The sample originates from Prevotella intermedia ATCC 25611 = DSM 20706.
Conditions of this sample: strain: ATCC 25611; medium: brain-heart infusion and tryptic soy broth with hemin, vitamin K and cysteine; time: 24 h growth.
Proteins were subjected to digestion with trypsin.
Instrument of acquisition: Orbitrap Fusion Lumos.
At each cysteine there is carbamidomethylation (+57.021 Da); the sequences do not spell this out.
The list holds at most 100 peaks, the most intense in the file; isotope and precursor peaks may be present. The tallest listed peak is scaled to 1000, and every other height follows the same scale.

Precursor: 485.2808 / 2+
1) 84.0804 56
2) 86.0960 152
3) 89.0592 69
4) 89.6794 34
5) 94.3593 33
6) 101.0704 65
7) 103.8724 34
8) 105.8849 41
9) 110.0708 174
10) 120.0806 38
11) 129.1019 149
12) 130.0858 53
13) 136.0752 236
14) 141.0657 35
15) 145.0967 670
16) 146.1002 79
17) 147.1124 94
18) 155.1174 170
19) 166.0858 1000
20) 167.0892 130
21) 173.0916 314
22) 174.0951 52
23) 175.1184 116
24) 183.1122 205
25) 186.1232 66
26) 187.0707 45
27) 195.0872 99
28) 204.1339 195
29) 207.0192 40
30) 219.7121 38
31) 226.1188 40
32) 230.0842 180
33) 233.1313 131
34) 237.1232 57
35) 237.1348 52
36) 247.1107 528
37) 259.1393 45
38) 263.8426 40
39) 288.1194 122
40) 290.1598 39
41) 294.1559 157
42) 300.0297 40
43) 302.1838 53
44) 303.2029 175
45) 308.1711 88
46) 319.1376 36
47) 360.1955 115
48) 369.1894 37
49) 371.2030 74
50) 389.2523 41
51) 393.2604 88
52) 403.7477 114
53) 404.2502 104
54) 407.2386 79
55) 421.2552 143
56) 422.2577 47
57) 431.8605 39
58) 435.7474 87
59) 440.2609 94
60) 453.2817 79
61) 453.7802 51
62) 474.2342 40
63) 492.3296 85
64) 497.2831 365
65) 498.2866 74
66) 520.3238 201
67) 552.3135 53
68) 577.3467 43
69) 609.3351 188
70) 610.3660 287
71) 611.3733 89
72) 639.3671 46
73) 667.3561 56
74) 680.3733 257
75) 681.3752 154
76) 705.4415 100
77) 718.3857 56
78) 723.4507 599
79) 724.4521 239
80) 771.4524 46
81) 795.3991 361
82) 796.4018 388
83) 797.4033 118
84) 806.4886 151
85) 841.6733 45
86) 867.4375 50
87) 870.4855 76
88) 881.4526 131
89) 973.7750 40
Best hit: VM[Oxidation]LIGHVGK
Match confidence: 99%
Close rivals: nothing close
PTMs: oxidation on M2 | Formula: C43H76N12O11S | Theoretical neutral mass: 968.5477 Da | Precursor error: -0.7 ppm | Intensity explained: 42% | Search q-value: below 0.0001 | Observed mass: 968.547 Da | Order not shown by the fragments: none
Peak identities: immonium K-NH3 (84.0804), immonium L/I (86.0960), immonium H (110.0708), y(1)-H2O+ (129.1019), y(1)-NH3+ (130.0858), y(1)+ (147.1124), b(2)-CH4SO+ (183.1122), y(2)-H2O+ (186.1232), y(2)+ (204.1339), b(2)+ (247.1107), internal GHV (294.1559), y(3)+ (303.2029), internal IGH (308.1711), b(3)+ (360.1955), y(8)-CH4SO++ (403.7477), y(8)-CH4SO++ 13C (404.2502), internal IGHV (407.2386), internal LIGH (421.2552), internal LIGH 13C (422.2577), y(8)++ (435.7474), y(4)+ (440.2609), parent-CH4SO++ (453.2817), parent-CH4SO++ 13C (453.7802), y(5)+ (497.2831), y(5)+ 13C (498.2866), y(6)+ (610.3660), y(6)+ 13C (611.3733), a(6)+ (639.3671), b(6)+ (667.3561), y(7)+ (723.4507), y(7)+ 13C (724.4521), y(8)-CH4SO+ (806.4886), y(8)+ (870.4855)
Probable co-eluting peptide: TADAGYLTR [z=2] - b(2)+ (173.0916), y(1)+ (175.1184), b(3)+ (288.1194), y(3)+ (389.2523), y(4)+ (552.3135), y(5)+ (609.3351), y(6)+ (680.3733), y(7)+ (795.3991)